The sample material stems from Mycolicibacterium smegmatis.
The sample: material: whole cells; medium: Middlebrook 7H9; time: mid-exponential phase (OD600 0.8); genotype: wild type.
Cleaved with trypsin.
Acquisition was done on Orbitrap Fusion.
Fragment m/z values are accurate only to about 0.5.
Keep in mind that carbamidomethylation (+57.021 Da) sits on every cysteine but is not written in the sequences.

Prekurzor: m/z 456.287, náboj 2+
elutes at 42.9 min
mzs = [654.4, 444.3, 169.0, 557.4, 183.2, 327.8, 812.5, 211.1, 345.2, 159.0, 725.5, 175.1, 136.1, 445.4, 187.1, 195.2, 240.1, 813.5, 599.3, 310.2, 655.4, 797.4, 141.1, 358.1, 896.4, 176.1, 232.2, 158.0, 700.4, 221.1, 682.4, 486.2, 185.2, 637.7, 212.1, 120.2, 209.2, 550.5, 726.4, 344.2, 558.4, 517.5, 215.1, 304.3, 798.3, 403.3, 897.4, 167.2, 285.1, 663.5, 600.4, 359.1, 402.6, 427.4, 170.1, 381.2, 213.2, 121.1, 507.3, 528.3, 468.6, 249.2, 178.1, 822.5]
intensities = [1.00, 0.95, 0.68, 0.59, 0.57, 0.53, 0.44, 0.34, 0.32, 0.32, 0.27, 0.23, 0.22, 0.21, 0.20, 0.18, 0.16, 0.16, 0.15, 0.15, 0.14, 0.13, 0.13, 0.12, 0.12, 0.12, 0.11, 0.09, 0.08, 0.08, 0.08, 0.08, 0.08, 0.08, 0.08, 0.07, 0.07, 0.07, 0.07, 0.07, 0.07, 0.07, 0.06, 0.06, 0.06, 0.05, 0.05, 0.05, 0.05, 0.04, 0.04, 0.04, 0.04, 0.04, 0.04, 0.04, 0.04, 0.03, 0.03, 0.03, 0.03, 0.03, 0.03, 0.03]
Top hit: VSAPIVIGR
Match confidence: 99%
Mods: none
Chemical formula: C41H74N12O11
Monoisotopic mass: 910.5600 Da
Cleavages seen: 8 of 8
From protein: Urocanate hydratase (hutU, A0QRN3)
Species: Mycolicibacterium smegmatis
Labelled peaks:
158.0,y(1)-NH3
159.0,a(2)
175.1,y(1)
187.1,b(2)
215.1,y(2)-NH3
232.2,y(2)
240.1,b(3)-H2O
327.8,y(6)^2
345.2,y(3)
444.3,y(4)
445.4,y(4) M+1
557.4,y(5)
558.4,y(5) M+1
654.4,y(6)
655.4,y(6) M+1
725.5,y(7)
726.4,y(7) M+1
812.5,y(8)
813.5,y(8) M+1